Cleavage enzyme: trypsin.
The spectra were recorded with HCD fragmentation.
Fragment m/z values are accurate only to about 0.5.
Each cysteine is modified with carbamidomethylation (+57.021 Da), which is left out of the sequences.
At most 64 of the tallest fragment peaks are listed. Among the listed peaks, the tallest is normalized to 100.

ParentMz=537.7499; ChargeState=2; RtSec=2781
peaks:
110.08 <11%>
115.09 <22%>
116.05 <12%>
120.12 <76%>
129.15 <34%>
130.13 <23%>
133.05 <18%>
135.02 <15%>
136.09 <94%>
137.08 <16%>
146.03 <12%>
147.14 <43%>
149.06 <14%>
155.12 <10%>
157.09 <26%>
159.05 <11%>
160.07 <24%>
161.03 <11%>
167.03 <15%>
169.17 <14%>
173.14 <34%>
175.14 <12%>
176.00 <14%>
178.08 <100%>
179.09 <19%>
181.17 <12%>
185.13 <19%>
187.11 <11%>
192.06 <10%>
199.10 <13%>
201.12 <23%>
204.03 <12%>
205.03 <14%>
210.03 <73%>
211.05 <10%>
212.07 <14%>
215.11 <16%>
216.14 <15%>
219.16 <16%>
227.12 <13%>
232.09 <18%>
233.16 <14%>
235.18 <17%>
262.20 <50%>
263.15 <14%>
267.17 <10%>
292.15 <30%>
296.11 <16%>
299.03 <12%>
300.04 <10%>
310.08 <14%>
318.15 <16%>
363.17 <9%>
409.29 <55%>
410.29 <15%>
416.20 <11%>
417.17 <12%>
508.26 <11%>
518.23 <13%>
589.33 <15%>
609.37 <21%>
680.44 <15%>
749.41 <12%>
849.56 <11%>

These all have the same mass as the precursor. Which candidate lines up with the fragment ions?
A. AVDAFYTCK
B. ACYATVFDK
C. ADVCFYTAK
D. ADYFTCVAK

Option B.

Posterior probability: 99%
Ion assignments: 120.12: imm(F), 129.15: y1-H2O+, 136.09: imm(Y), 147.14: y1+, 204.03: a2+, 232.09: b2+, 262.20: y2+, 409.29: y3+, 410.29: y3+ isotope, 508.26: y4+, 609.37: y5+, 680.44: y6+